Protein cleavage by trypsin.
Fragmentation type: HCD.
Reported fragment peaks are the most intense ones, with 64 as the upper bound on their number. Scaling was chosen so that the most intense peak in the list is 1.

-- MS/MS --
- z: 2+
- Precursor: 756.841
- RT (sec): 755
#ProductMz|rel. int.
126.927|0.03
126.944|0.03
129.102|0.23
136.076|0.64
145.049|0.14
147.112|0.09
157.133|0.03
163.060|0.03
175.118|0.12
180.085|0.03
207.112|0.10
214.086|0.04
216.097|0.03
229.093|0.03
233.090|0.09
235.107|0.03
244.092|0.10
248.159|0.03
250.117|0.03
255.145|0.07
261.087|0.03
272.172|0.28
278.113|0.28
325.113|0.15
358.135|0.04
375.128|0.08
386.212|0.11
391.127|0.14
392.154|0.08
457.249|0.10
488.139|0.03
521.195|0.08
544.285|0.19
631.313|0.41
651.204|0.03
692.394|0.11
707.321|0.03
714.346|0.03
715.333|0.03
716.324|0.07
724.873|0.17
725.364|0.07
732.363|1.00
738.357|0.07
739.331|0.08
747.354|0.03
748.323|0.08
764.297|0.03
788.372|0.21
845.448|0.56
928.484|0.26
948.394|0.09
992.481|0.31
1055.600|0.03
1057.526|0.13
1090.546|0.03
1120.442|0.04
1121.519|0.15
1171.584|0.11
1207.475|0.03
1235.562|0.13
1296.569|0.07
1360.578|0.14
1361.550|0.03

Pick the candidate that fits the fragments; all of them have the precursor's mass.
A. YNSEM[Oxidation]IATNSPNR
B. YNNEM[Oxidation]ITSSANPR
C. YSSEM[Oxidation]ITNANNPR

Candidate B. Per candidate, the matched b and y ions number 4 for A, 14 for B and 3 for C.

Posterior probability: 0.99
Identified fragments:
| m/z | ion |
|---|---|
| 732.363 | y7 |
| 136.076 | Imm-Y |
| 845.448 | y8 |
| 631.313 | y6 |
| 992.481 | y9 |
| 278.113 | b2 |
| 272.172 | y2 |
| 928.484 | y9-CH4SO |
| 544.285 | y5 |
| 1121.519 | y10 |
| 391.127 | internal NEM[Oxidation] |
| 1235.562 | y11 |
| 1057.526 | y10-CH4SO |
| 175.118 | y1 |
| 386.212 | y3 |
| 457.249 | y4 |
| 244.092 | internal NE |
| 392.154 | b3 |
| 521.195 | b4 |
| 375.128 | b3-NH3 |
| 748.323 | p-NH3^2+ |
| 255.145 | y2-NH3 |
| 358.135 | internal NNE |
| 229.093 | internal NN |
| 651.204 | b5-NH3 |
| 261.087 | b2-NH3 |
| 250.117 | a2 |
| 714.346 | y7-H2O |
| 764.297 | b6-NH3 |
| 216.097 | internal NE-CO |
| 715.333 | y7-NH3 |